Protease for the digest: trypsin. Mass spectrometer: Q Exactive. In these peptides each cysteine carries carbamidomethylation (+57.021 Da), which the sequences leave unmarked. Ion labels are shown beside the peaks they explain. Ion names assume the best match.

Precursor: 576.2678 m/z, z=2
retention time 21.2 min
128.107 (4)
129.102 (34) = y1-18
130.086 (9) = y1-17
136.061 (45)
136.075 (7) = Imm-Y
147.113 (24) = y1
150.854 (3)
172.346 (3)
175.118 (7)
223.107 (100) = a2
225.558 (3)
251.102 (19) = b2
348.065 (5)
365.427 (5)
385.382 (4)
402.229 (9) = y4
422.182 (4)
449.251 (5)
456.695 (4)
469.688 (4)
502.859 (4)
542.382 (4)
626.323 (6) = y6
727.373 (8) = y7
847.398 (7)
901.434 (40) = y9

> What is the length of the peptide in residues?
The peptide has 11 residues.

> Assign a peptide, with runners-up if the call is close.
* SYSSTHSSPAK (0.99)

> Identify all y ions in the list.
y1, y4, y6, y7 and y9.

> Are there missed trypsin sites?
The peptide contains none.

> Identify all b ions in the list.
b2.

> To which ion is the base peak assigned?
The ion at m/z 223.107 is a2, corresponding to the first 2 residues (SY), charge 1+, minus CO.